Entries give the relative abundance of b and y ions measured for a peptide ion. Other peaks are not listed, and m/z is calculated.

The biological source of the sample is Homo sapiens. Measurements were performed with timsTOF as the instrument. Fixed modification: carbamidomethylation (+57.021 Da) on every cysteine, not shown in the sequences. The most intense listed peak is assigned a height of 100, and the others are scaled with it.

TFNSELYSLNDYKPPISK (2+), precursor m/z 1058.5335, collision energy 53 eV
ion at 234.145, 20 "y(2)"
ion at 363.166, 70 "b(3)"
ion at 444.282, 72 "y(4)"
ion at 450.198, 19 "b(4)"
ion at 541.334, 51 "y(5)"
ion at 579.241, 100 "b(5)"
ion at 669.429, 77 "y(6)"
ion at 692.325, 44 "b(6)"
ion at 832.493, 24 "y(7)"
ion at 947.520, 22 "y(8)"
ion at 1061.563, 35 "y(9)"
ion at 1174.647, 54 "y(10)"
ion at 1261.679, 26 "y(11)"
ion at 1284.574, 18 "b(11)"

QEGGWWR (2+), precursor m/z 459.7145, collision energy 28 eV
ion at 361.198, 71 "y(2)"
ion at 547.278, 32 "y(3)"
ion at 604.299, 30 "y(4)"
ion at 661.320, 100 "y(5)"
ion at 790.363, 23 "y(6)"

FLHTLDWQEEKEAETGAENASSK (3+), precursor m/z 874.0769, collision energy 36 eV
ion at 398.219, 54 "b(3)"
ion at 506.257, 73 "y(5)"
ion at 612.350, 62 "b(5)"
ion at 714.351, 100 "b(11)²⁺"
ion at 763.358, 39 "y(8)"
ion at 778.873, 68 "b(12)²⁺"
ion at 790.358, 73 "y(15)²⁺"
ion at 814.391, 62 "b(13)²⁺"
ion at 864.406, 62 "y(9)"
ion at 929.436, 8 "b(15)²⁺"
ion at 947.427, 69 "y(17)²⁺"
ion at 993.448, 37 "y(10)"
ion at 993.466, 56 "b(17)²⁺"
ion at 1041.515, 28 "b(8)"
ion at 1057.987, 18 "b(18)²⁺"
ion at 1064.485, 21 "y(11)"
ion at 1427.695, 8 "b(11)"

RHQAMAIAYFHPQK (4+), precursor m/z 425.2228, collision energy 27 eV
ion at 247.135, 100 "b(4)²⁺"
ion at 294.167, 27 "b(2)"
ion at 312.655, 47 "b(5)²⁺"
ion at 372.224, 50 "y(3)"
ion at 404.716, 81 "b(7)²⁺"
ion at 422.226, 72 "b(3)"
ion at 493.263, 47 "b(4)"
ion at 595.300, 16 "b(10)²⁺"
ion at 624.303, 25 "b(5)"
ion at 656.352, 48 "y(5)"
ion at 695.341, 71 "b(6)"
ion at 879.462, 9 "b(8)"
ion at 890.452, 55 "y(7)"
ion at 1003.536, 36 "y(8)"
ion at 1042.525, 18 "b(9)"

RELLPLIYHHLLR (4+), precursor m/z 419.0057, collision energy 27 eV
ion at 286.151, 54 "b(2)"
ion at 338.206, 79 "y(5)²⁺"
ion at 399.235, 100 "b(3)"
ion at 401.287, 37 "y(3)"
ion at 419.738, 73 "y(6)²⁺"
ion at 476.280, 48 "y(7)²⁺"
ion at 512.319, 50 "b(4)"
ion at 532.822, 52 "y(8)²⁺"
ion at 538.346, 25 "y(4)"
ion at 581.348, 98 "y(9)²⁺"
ion at 675.405, 25 "y(5)"
ion at 722.456, 26 "b(6)"
ion at 838.468, 39 "y(6)"
ion at 951.552, 27 "y(7)"
ion at 1064.636, 21 "y(8)"

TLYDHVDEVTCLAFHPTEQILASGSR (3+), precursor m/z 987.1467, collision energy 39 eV
ion at 406.204, 82 "y(4)"
ion at 493.229, 24 "b(4)"
ion at 579.809, 100 "y(11)²⁺"
ion at 630.288, 63 "b(5)"
ion at 648.339, 68 "y(12)²⁺"
ion at 667.290, 54 "b(11)²⁺"
ion at 703.410, 8 "y(7)"
ion at 721.873, 79 "y(13)²⁺"
ion at 729.357, 27 "b(6)"
ion at 901.414, 43 "b(15)²⁺"
ion at 944.473, 49 "y(17)²⁺"
ion at 960.511, 58 "y(9)"
ion at 973.426, 45 "b(8)"
ion at 994.007, 47 "y(18)²⁺"
ion at 1061.559, 16 "y(10)"
ion at 1072.495, 41 "b(9)"
ion at 1116.042, 41 "y(20)²⁺"
ion at 1158.611, 56 "y(11)"
ion at 1234.105, 40 "y(22)²⁺"
ion at 1517.694, 6 "b(13)"

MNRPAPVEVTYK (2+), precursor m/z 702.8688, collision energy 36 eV
ion at 310.176, 13 "y(2)"
ion at 402.192, 60 "b(3)"
ion at 411.224, 47 "y(3)"
ion at 570.282, 100 "b(5)"
ion at 738.403, 47 "y(6)"
ion at 766.403, 87 "b(7)"
ion at 835.456, 76 "y(7)"
ion at 895.445, 60 "b(8)"
ion at 994.514, 67 "b(9)"
ion at 1095.562, 37 "b(10)"

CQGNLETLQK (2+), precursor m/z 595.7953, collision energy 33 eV
ion at 275.171, 100 "y(2)"
ion at 289.096, 35 "b(2)"
ion at 388.255, 49 "y(3)"
ion at 489.303, 56 "y(4)"
ion at 573.245, 63 "b(5)"
ion at 618.346, 71 "y(5)"
ion at 731.430, 34 "y(6)"
ion at 803.335, 69 "b(7)"
ion at 845.473, 44 "y(7)"
ion at 902.494, 68 "y(8)"
ion at 916.419, 66 "b(8)"

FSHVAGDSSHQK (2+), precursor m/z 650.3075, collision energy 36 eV
ion at 372.167, 26 "b(3)"
ion at 412.230, 34 "y(3)"
ion at 471.235, 43 "b(4)"
ion at 499.262, 52 "y(4)"
ion at 542.272, 72 "b(5)"
ion at 586.294, 53 "y(5)"
ion at 599.294, 86 "b(6)"
ion at 701.321, 15 "y(6)"
ion at 714.321, 41 "b(7)"
ion at 758.343, 41 "y(7)"
ion at 801.353, 54 "b(8)"
ion at 829.380, 100 "y(8)"
ion at 888.385, 35 "b(9)"
ion at 928.448, 28 "y(9)"
ion at 1065.507, 53 "y(10)"
ion at 1153.502, 74 "b(11)"

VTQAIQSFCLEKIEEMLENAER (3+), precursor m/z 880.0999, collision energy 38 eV
ion at 329.182, 100 "b(3)"
ion at 400.219, 62 "b(4)"
ion at 489.242, 49 "y(4)"
ion at 513.303, 48 "b(5)"
ion at 618.284, 63 "y(5)"
ion at 641.362, 62 "b(6)"
ion at 728.394, 59 "b(7)"
ion at 731.368, 7 "y(6)"
ion at 862.409, 50 "y(7)"
ion at 882.419, 55 "y(14)²⁺"
ion at 955.953, 76 "y(15)²⁺"
ion at 999.469, 53 "y(16)²⁺"
ion at 1035.493, 44 "b(9)"
ion at 1063.498, 67 "y(17)²⁺"
ion at 1120.040, 50 "y(18)²⁺"
ion at 1155.559, 54 "y(19)²⁺"
ion at 1233.578, 39 "y(10)"
ion at 1270.112, 41 "y(21)²⁺"

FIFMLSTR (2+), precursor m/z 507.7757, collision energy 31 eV
ion at 363.199, 14 "y(3)"
ion at 408.228, 73 "b(3)"
ion at 476.283, 100 "y(4)"
ion at 607.323, 91 "y(5)"
ion at 754.392, 94 "y(6)"
ion at 867.476, 31 "y(7)"

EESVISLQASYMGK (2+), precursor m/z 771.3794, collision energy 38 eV
ion at 445.193, 55 "b(4)"
ion at 784.366, 52 "y(7)"
ion at 886.452, 63 "b(8)"
ion at 897.450, 100 "y(8)"
ion at 957.489, 61 "b(9)"
ion at 984.482, 75 "y(9)"
ion at 1097.566, 35 "y(10)"